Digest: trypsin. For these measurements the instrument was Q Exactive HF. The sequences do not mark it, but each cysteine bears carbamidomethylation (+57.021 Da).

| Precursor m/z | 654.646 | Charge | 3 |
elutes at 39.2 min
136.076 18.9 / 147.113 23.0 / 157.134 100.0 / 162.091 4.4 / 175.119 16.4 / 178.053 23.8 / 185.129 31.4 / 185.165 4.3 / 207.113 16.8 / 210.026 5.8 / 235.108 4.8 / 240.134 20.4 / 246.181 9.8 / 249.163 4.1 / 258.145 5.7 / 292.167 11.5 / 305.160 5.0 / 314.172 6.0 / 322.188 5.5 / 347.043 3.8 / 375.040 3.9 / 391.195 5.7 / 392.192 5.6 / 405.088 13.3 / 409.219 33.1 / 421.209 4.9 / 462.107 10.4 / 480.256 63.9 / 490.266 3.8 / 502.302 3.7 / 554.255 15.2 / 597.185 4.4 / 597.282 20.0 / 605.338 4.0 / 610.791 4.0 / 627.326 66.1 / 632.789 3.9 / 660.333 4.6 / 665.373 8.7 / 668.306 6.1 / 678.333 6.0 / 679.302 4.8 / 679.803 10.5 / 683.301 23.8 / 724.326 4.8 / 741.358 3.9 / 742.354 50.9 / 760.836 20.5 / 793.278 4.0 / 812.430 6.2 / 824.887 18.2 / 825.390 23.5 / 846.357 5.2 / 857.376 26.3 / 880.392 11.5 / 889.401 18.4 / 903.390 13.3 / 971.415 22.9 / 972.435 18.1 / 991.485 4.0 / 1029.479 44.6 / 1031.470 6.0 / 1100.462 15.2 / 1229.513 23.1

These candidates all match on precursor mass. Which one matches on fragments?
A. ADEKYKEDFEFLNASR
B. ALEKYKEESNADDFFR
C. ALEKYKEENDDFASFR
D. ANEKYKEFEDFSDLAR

Chosen: C (ALEKYKEENDDFASFR). For the b and y ions, the match counts are 2 for A, 12 for B, 19 for C and 1 for D.

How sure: confident
Peak identities:
immonium Y 136.076
a2 157.134
y1 175.119
b2 185.129
internal SF-CO 207.113
internal SF 235.108
internal EK-H2O 240.134
internal EK 258.145
internal KY 292.167
y2-NH3 305.160
b3 314.172
y2 322.188
y3-NH3 392.192
y3 409.219
internal EKY 421.209
y4 480.256
b5 605.338
b10 2+ 610.791
y5 627.326
b11 2+ 668.306
y11 2+ 679.302
y6 742.354
y12 2+ 760.836
y13 2+ 824.887
y13 2+ iso1 825.390
y7 857.376
y14-H2O 2+ 880.392
y14 2+ 889.401
y8 971.415
y9 1100.462
y10 1229.513